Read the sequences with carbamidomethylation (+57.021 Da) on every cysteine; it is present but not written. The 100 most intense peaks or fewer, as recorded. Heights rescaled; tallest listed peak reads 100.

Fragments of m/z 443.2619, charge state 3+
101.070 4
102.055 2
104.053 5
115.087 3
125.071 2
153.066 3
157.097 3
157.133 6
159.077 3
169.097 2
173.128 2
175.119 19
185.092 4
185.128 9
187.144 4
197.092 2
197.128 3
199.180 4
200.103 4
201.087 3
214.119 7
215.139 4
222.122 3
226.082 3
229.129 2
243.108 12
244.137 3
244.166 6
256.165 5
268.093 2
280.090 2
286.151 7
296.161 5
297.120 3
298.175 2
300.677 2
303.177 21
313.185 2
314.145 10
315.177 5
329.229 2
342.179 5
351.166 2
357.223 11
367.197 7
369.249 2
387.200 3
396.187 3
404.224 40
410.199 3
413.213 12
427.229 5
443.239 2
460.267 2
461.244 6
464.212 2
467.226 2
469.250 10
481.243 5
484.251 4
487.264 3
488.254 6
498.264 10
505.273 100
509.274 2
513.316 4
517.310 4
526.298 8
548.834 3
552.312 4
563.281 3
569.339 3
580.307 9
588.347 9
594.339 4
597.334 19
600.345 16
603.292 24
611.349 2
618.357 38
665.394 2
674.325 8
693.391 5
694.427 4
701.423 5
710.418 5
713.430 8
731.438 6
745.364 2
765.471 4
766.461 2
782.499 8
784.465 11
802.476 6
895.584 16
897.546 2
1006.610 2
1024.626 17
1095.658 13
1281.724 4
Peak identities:
y1 175.119
y3 303.177
y4 404.224
y5 505.273
y6 618.357
y7 731.438
y8 802.476
b2 214.119
b3 342.179
b4 413.213
b5 526.298
b6 597.334
b7 710.418
y2-NH3 229.129
y3-NH3 286.151
y4-NH3 387.200
y5-H2O 487.264
y5-H2O 2+ 244.137
y6-H2O 600.345
y6-H2O 2+ 300.677
y7-H2O 713.430
y8-H2O 784.465
y9-H2O 897.546
b2-NH3 197.092
b4-NH3 396.187
b5-NH3 509.274
b6-NH3 580.307
b7-NH3 693.391
a6 569.339
int AI-CO 157.133
int TG 159.077
int AI 185.128
int LT-CO 187.144
int LT-H2O 197.128
int QA 200.103
int LT 215.139
int NQ 243.108
int AIA 256.165
int QAI 313.185
int NQA 314.145
int AIAL 369.249
int NQAI 427.229
immonium Q 101.070
Top candidate: VNQAIALLTTGAR [99%]
Mods: none; Chemical formula: C57H102N18O18; Monoisotopic mass: 1326.7619 Da; Precursor error: +1.4 ppm; Explained intensity: 61%; Bond coverage: 10 of 12; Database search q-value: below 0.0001; Taxon: Sordaria macrospora; Neutral mass: 1326.764 Da; Stretches of unproven order: V1-N2, G11-A12
Likely also present: RSLMDAAEIAGLRPLR (4+), giving b3 357.223, b5 603.292, b6 674.325, b7 745.364, y7 782.499, y8 895.584, y9 1024.626, y10 1095.658, y12 1281.724

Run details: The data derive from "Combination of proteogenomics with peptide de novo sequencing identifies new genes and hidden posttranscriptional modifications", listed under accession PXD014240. The sample comes from Sordaria macrospora. Conditions of this sample: strain: R19027 (wild type); genotype: wild type; genome: PRJNA391581; material: mycelium; time: 7 days; medium: BMM liquid medium; method: trypsin digestion, pH 8. The proteins were cleaved with trypsin.